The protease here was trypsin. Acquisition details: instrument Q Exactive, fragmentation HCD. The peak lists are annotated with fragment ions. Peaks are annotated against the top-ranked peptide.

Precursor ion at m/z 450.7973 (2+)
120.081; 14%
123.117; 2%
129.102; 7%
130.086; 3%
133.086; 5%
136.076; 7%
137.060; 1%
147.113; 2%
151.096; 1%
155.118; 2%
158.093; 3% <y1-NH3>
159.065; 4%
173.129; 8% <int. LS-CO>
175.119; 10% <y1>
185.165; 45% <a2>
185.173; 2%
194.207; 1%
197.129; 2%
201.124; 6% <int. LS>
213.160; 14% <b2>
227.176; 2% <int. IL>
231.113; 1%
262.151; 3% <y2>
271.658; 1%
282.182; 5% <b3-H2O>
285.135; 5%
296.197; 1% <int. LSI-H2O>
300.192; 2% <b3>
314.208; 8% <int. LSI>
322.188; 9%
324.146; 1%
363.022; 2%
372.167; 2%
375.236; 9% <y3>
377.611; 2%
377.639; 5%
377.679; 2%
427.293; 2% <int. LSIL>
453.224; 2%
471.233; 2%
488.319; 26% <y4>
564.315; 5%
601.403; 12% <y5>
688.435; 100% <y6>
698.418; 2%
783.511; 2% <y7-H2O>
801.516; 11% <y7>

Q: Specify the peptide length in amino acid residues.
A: It has 8 residues.

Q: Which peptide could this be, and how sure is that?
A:
  VLSILISR: 99%

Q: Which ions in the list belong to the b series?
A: b2 and b3.

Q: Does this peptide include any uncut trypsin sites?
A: The peptide contains none.